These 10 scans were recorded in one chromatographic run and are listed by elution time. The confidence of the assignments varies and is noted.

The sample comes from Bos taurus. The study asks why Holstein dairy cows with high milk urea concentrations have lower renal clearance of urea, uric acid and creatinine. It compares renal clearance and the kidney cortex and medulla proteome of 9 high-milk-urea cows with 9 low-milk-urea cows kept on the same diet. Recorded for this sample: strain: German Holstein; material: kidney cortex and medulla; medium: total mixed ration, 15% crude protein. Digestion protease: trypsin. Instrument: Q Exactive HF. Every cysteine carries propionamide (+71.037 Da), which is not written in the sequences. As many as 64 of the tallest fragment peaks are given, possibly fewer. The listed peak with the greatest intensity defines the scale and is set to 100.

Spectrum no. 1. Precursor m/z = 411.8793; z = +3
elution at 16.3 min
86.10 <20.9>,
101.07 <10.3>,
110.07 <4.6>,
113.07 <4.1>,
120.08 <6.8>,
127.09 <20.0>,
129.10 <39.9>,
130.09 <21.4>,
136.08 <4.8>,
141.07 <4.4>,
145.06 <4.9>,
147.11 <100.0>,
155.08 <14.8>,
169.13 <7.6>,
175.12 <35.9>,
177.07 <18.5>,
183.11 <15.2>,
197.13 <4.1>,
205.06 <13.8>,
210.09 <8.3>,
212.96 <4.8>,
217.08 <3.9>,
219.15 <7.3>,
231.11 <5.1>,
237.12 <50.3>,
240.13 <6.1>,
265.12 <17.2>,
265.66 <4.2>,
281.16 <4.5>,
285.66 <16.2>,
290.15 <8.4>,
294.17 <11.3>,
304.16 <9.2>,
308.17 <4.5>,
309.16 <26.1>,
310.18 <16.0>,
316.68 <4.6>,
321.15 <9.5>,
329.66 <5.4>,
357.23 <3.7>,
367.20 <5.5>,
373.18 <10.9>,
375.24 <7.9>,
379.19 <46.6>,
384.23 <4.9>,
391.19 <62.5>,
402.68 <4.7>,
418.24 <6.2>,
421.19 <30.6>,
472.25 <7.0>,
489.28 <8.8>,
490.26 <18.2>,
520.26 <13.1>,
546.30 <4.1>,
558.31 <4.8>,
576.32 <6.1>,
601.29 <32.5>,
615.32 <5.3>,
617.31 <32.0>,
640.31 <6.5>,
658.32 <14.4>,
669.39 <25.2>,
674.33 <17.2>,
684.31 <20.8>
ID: KFVGGSGQ(-nh3)VSER
How sure: 0.75
Alternative assignments: -
Ion assignments: 175.12 -> y1 | 304.16 -> y2 | 391.19 -> y3 | 490.26 -> y4 | 601.29 -> y5 | 658.32 -> y6 | 329.66 -> y6^2 | 375.24 -> b3 | 489.28 -> b5 | 576.32 -> b6 | 373.18 -> y3-H2O | 237.12 -> y4-NH3^2 | 640.31 -> y6-H2O | 321.15 -> y6-NH3^2 | 357.23 -> b3-H2O | 472.25 -> b5-NH3 | 558.31 -> b6-H2O | 615.32 -> b7-H2O | 308.17 -> b7-H2O^2 | 120.08 -> immonium F

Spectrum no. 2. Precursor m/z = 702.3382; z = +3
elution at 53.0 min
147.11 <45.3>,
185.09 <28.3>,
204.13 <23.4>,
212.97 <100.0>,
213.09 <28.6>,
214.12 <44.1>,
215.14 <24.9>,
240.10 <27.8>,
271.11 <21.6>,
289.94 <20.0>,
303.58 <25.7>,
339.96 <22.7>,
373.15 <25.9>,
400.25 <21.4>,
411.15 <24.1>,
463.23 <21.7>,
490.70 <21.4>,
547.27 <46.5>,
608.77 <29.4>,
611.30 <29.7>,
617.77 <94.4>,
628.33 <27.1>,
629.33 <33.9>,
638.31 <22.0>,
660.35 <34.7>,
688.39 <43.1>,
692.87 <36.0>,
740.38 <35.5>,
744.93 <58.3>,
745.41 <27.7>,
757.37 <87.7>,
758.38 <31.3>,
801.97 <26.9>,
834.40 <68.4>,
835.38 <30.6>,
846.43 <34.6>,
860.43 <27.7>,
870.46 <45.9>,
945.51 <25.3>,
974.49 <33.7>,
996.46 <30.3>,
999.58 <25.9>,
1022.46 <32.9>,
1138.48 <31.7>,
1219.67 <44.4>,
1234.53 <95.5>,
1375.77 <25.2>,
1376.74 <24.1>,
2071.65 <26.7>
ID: LEKEEQIPDGMCIDVEGK with an M+1 precursor
How sure: 0.90
Alternative assignments: -
Matched intensity: 37%
Ion assignments: 147.11 -> y1 | 204.13 -> y2 | 547.27 -> y5 | 660.35 -> y6 | 834.40 -> y7 | 1022.46 -> y9 | 1234.53 -> y11 | 617.77 -> y11^2 | 757.37 -> b6 | 870.46 -> b7 | 608.77 -> y11-H2O^2 | 611.30 -> b5-H2O | 215.14 -> a2

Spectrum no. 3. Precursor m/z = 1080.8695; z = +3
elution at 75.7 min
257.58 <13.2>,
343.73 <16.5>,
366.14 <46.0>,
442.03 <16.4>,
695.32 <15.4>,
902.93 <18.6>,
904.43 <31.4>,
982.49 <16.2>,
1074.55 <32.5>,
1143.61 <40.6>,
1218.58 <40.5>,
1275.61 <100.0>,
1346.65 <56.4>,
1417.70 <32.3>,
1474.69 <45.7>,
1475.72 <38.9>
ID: GPHVPSSPTALVYTDELGAAGGSGLEEEASALR with an M+2 precursor
How sure: 0.90
Alternative assignments: -
Matched intensity: 71%
Ion assignments: 904.43 -> y8 | 1074.55 -> y10 | 1218.58 -> y12 | 1275.61 -> y13 | 1346.65 -> y14 | 1417.70 -> y15 | 1474.69 -> y16 | 1143.61 -> b12 | 982.49 -> b20^2

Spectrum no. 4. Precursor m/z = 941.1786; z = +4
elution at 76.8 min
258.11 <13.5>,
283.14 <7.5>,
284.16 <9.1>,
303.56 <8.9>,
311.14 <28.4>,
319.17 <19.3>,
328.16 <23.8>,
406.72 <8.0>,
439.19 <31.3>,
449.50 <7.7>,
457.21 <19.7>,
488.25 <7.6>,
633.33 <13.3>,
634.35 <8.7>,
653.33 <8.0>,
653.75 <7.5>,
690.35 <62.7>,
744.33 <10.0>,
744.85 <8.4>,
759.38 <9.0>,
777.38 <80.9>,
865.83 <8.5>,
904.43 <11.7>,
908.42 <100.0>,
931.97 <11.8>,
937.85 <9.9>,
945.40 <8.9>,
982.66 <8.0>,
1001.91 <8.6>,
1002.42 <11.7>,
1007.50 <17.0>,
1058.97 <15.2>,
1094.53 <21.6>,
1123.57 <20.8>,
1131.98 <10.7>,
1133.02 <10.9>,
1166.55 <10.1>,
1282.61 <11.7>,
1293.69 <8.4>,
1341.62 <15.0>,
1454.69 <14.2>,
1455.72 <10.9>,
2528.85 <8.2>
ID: EQAQPVSLDDEAPHGPESDLFSETSSVMSGSNLSGR with an M+1 precursor
How sure: 0.90
Alternative assignments: -
Matched intensity: 63%
Ion assignments: 319.17 -> y3 | 633.33 -> y6 | 690.35 -> y7 | 777.38 -> y8 | 908.42 -> y9 | 1007.50 -> y10 | 1094.53 -> y11 | 1282.61 -> y13 | 258.11 -> b2 | 457.21 -> b4 | 653.33 -> b6 | 759.38 -> y8-H2O | 311.14 -> b3-H2O | 439.19 -> b4-H2O | 284.16 -> int PVS | 328.16 -> int QAQ

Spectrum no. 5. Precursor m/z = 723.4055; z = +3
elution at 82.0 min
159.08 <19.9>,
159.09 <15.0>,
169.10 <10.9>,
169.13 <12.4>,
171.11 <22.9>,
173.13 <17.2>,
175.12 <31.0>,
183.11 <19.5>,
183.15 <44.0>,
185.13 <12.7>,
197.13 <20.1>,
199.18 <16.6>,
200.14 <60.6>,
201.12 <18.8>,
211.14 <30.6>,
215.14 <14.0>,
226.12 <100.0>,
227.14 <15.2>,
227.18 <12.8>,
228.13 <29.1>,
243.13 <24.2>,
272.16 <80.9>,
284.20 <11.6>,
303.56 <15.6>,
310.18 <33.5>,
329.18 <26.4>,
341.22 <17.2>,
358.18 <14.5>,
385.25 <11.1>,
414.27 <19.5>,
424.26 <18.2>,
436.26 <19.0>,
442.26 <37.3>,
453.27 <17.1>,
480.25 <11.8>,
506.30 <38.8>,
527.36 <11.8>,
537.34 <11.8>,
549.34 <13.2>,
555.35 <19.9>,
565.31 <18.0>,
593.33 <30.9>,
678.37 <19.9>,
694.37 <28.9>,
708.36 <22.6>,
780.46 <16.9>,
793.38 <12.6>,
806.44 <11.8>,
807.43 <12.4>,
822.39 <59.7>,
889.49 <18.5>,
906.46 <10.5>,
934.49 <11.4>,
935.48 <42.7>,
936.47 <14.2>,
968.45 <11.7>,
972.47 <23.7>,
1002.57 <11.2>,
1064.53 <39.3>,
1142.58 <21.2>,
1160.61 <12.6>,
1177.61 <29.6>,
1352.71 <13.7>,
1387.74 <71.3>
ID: SAILGLPQPLLELNDSPVYK with an M+1 precursor
How sure: 0.99
Alternative assignments: -
Matched intensity: 46%
Ion assignments: 310.18 -> y2 | 506.30 -> y4 | 593.33 -> y5 | 708.36 -> y6 | 822.39 -> y7 | 935.48 -> y8 | 1064.53 -> y9 | 1177.61 -> y10 | 1387.74 -> y12 | 694.37 -> y12^2 | 159.08 -> b2 | 272.16 -> b3 | 385.25 -> b4 | 442.26 -> b5 | 555.35 -> b6 | 780.46 -> b8 | 424.26 -> b5-H2O | 537.34 -> b6-H2O | 414.27 -> a5 | 527.36 -> a6 | 284.20 -> int ILG | 436.26 -> int LPQP | 453.27 -> int PLLE | 549.34 -> int PQPLL

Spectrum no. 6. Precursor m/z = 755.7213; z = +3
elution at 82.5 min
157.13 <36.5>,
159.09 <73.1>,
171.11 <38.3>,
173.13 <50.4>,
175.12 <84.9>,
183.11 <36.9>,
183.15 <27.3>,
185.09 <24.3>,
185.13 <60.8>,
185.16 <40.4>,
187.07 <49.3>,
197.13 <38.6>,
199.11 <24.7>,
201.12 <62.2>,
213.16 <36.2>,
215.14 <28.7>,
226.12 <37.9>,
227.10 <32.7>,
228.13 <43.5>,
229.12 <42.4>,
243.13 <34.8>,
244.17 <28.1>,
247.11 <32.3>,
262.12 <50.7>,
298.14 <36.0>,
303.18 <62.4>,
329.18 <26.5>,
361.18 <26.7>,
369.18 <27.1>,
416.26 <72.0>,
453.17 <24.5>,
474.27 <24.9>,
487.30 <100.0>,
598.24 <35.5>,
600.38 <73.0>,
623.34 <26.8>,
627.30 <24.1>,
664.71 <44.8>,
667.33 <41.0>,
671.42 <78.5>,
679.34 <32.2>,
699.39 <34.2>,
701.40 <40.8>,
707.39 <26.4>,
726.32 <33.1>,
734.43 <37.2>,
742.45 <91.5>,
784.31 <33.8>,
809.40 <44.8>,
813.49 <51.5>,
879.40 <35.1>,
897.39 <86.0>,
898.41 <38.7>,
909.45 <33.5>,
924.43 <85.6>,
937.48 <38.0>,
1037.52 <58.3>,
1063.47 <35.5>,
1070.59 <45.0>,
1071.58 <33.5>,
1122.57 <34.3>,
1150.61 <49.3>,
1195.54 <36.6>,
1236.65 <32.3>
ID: ADGGPEAGELPSIGEAAAALALAGR with an M+1 precursor
How sure: 0.99
Alternative assignments: -
Matched intensity: 33%
Ion assignments: 175.12 -> y1 | 303.18 -> y3 | 416.26 -> y4 | 487.30 -> y5 | 600.38 -> y6 | 671.42 -> y7 | 742.45 -> y8 | 813.49 -> y9 | 1070.59 -> y12 | 187.07 -> b2 | 598.24 -> b7 | 784.31 -> b9 | 897.39 -> b10 | 1063.47 -> b12-H2O | 298.14 -> int PEA

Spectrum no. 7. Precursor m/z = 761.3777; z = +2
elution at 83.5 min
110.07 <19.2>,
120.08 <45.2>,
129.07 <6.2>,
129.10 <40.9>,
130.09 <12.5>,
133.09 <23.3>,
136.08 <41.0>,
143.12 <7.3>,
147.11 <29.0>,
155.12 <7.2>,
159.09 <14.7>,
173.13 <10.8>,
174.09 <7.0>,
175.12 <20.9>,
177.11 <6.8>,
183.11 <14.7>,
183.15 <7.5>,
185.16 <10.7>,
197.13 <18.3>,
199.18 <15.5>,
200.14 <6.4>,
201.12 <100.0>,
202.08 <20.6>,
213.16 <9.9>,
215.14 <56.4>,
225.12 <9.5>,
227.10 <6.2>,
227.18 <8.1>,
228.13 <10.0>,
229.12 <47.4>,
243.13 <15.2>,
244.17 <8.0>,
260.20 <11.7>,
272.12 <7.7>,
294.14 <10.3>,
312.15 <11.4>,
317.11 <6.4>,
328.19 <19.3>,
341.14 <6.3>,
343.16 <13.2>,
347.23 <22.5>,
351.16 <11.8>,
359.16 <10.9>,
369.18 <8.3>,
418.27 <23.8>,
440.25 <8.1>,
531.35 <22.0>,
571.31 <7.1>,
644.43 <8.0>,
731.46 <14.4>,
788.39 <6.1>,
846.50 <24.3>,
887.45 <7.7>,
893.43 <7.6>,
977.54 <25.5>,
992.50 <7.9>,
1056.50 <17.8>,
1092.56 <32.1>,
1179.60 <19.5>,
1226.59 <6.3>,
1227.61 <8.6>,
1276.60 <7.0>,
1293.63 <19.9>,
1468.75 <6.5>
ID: N(deam)LNSDMDSILASLK
How sure: 0.95
Alternative assignments: -
Matched intensity: 51%
Ion assignments: 147.11 -> y1 | 260.20 -> y2 | 347.23 -> y3 | 418.27 -> y4 | 531.35 -> y5 | 644.43 -> y6 | 731.46 -> y7 | 846.50 -> y8 | 977.54 -> y9 | 1092.56 -> y10 | 1179.60 -> y11 | 1293.63 -> y12 | 229.12 -> b2 | 343.16 -> b3 | 129.10 -> y1-H2O | 130.09 -> y1-NH3 | 1276.60 -> y12-NH3 | 201.12 -> a2 | 174.09 -> int NS-CO | 199.18 -> int IL-CO | 200.14 -> int LN-CO | 202.08 -> int NS | 227.18 -> int IL | 228.13 -> int LN | 317.11 -> int NSD

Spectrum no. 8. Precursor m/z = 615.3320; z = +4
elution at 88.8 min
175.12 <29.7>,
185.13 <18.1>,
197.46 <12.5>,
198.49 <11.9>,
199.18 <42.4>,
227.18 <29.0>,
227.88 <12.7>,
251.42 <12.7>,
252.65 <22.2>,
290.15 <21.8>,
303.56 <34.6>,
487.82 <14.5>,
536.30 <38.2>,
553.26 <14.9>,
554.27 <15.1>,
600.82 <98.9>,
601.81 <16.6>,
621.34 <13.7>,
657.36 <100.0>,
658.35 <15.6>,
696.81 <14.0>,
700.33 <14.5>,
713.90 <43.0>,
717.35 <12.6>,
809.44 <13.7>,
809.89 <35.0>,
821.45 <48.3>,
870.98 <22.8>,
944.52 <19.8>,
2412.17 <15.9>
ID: N(deam)ALGNVFVSQLLEALAQLREDR with an M+1 precursor
How sure: 0.55
Alternative assignments: NALGN(deam)VFVSQLLEALAQLREDR with an M+1 precursor (confidence 0.35)
Ion assignments for the first candidate: 175.12 -> y1 | 290.15 -> y2 | 536.30 -> y9^2 | 600.82 -> y10^2 | 657.36 -> y11^2 | 713.90 -> y12^2 | 821.45 -> y14^2 | 870.98 -> y15^2 | 944.52 -> y16^2 | 717.35 -> b7 | 553.26 -> b6-NH3 | 700.33 -> b7-NH3 | 185.13 -> int AL | 199.18 -> int LL-CO | 227.18 -> int LL | 554.27 -> b6-NH3 iso1

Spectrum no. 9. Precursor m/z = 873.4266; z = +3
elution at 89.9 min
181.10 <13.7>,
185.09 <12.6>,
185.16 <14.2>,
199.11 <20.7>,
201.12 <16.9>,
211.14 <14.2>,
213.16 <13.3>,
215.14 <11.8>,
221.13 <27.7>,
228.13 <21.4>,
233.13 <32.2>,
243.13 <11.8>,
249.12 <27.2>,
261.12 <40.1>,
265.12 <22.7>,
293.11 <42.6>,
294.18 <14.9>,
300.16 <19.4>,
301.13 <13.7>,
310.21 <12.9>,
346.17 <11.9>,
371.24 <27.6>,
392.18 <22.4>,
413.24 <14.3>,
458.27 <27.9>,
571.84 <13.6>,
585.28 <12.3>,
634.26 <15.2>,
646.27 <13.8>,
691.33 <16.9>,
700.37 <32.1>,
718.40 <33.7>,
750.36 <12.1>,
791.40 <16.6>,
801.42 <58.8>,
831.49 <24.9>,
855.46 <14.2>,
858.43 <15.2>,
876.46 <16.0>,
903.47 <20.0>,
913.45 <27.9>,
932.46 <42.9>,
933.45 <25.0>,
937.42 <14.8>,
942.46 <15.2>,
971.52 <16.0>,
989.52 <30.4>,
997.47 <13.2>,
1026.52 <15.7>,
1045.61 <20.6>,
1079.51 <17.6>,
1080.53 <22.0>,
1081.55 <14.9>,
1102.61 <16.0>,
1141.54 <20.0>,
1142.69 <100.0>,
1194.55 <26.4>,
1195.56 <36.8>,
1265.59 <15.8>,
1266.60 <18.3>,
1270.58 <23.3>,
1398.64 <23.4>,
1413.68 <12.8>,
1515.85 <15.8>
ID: EYVVGELIWNFADFMTNQSPVR with an M+3 precursor
How sure: 0.95
Alternative assignments: -
Matched intensity: 36%
Ion assignments: 371.24 -> y3 | 458.27 -> y4 | 700.37 -> y6 | 801.42 -> y7 | 932.46 -> y8 | 1079.51 -> y9 | 1194.55 -> y10 | 1265.59 -> y11 | 913.45 -> y15^2 | 293.11 -> b2 | 392.18 -> b3 | 903.47 -> b8 | 221.13 -> y4-NH3^2 | 265.12 -> a2 | 300.16 -> int GEL | 413.24 -> int GELI | 1195.56 -> y10 iso1 | 1266.60 -> y11 iso1

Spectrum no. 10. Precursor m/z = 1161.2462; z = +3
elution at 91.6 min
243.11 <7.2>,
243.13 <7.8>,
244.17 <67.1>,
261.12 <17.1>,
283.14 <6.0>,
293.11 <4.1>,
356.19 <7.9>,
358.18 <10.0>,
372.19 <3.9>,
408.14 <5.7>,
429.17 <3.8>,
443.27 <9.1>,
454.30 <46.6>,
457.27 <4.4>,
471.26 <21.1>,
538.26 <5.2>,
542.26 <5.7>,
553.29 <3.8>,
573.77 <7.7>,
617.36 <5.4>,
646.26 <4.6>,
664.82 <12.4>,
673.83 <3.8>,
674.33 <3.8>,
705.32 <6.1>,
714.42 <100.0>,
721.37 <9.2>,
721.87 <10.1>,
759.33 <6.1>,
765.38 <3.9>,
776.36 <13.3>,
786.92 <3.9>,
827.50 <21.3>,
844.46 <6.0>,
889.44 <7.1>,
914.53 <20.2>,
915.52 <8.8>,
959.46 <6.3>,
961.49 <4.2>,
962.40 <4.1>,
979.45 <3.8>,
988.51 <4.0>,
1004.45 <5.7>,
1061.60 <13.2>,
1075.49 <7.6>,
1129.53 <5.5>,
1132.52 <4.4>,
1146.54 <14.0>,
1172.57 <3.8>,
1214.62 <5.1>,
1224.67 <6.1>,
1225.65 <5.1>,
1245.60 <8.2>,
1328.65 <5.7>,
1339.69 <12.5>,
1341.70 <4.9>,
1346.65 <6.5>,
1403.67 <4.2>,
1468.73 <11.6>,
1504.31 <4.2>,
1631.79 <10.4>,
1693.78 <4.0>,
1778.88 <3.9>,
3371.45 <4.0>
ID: INQADYALDAAVTLLEFYEDYFSIPYPLPK with an M+2 precursor
How sure: 0.99
Alternative assignments: -
Matched intensity: 73%
Ion assignments: 244.17 -> y2 | 454.30 -> y4 | 617.36 -> y5 | 714.42 -> y6 | 827.50 -> y7 | 914.53 -> y8 | 1061.60 -> y9 | 1224.67 -> y10 | 1339.69 -> y11 | 1468.73 -> y12 | 1631.79 -> y13 | 356.19 -> b3 | 542.26 -> b5 | 705.32 -> b6 | 776.36 -> b7 | 889.44 -> b8 | 1075.49 -> b10 | 1146.54 -> b11 | 1245.60 -> b12 | 1346.65 -> b13 | 759.33 -> b7-NH3 | 1328.65 -> b13-H2O | 243.11 -> int NQ | 243.13 -> int LE | 261.12 -> int PY | 293.11 -> int YE | 358.18 -> int PYP | 408.14 -> int YED | 429.17 -> int NQAD | 457.27 -> int TLLE | 471.26 -> int IPYP